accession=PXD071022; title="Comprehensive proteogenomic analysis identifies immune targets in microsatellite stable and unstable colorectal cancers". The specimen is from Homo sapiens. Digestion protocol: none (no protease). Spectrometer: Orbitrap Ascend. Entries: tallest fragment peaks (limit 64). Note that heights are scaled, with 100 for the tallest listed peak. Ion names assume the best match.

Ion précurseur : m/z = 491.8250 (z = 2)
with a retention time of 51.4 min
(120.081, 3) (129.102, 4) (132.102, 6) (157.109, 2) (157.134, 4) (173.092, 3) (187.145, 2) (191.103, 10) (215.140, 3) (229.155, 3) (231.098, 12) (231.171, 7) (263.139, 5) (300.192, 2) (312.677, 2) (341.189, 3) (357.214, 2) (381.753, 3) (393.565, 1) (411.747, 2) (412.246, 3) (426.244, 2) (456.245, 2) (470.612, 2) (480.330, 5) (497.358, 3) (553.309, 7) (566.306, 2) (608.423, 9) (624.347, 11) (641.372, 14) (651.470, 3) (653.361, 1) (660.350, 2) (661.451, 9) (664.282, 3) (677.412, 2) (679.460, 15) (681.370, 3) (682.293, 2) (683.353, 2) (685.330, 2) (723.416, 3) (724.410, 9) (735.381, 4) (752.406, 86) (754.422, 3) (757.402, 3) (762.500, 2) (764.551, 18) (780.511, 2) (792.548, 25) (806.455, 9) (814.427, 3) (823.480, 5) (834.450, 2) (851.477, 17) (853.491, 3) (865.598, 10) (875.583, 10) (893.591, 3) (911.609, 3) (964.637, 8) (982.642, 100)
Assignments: y2-H2O at 173.092 | y2 at 191.103 | y6-NH3++ at 300.192 | y4-H2O at 357.214 | b4 at 480.330 | b5 at 608.423 | a6 at 651.470 | b6-H2O at 661.451 | b6 at 679.460 | a7 at 764.551 | b7 at 792.548 | a8 at 865.598 | b8-H2O at 875.583 | b8 at 893.591 | parent at 982.642
First choice: RPLLKAITA
Probability: 99%
PTMs: none | Monoisotopic mass: 981.6335 Da | Mass error: +2.0 ppm | Matched intensity: 44% | Bonds covered: 5 of 8 | Source protein: Probable ATP-dependent RNA helicase DDX27 (DDX27, Q96GQ7) | Taxon: Homo sapiens | Stretches of unproven order: R1-L4